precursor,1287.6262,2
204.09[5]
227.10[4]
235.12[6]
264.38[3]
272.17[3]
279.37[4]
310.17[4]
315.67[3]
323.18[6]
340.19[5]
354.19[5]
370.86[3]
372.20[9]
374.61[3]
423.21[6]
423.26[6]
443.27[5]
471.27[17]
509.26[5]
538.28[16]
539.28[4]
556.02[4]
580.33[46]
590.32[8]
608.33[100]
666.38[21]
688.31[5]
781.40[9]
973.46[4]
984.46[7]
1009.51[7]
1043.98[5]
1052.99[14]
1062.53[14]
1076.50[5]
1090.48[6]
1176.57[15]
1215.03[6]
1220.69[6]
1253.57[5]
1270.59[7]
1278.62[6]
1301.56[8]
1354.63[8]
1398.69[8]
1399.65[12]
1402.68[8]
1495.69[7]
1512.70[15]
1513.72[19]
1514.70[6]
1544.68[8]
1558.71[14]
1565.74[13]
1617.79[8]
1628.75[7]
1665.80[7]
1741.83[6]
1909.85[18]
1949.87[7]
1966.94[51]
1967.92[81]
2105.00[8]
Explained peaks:
* 310.17 = y2 +YK
* 423.26 = y3 +L
* 538.28 = y4 +D
* 666.38 = y5 +K
* 781.40 = y6 +D
* 1009.51 = y8 +VE
* 1398.69 = y11 +PEY
* 1512.70 = y12 +N
* 1966.94 = y16
* 372.20 = b3 +GKW
* 471.27 = b4 +V
* 608.33 = b5 +H
* 1062.53 = b9
* 1176.57 = b10 +N
* 1402.68 = b12 +PE
* 1565.74 = b13 +Y
* 1076.50 = b18^2
* 1495.69 = y12-NH3
* 1949.87 = y16-NH3
* 1043.98 = y17-NH3^2
* 354.19 = b3-H2O
* 590.32 = b5-H2O
* 443.27 = a4
* 580.33 = a5
* 1278.62 = parent-H2O^2
* 227.10 = PE internal
* 235.12 = HP internal
* 340.19 = PEI internal
* 423.21 = WVH internal
Best match: GKWVHPEIDNPEYVEDKDLYK
How sure: 99%
Modifications: none | Formula: C118H172N28O37 | Bonds covered: 12 of 20 | Taxon: Mytilus edulis | Observed mass: 2573.238 Da | Residues whose order the peaks leave open: G1-W3, P6-D9, P11-E12, V14-E15, Y20-K21

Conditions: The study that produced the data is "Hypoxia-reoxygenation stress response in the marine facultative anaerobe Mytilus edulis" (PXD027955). Taxon: Mytilus edulis. Sample conditions: material: digestive gland mitochondria; extract: phosphoprotein enrichment; treatment: hypoxia-reoxygenation (10 min anoxia, 15 min reoxygenation). Proteins were subjected to digestion with trypsin. The peptides were measured on Q Exactive.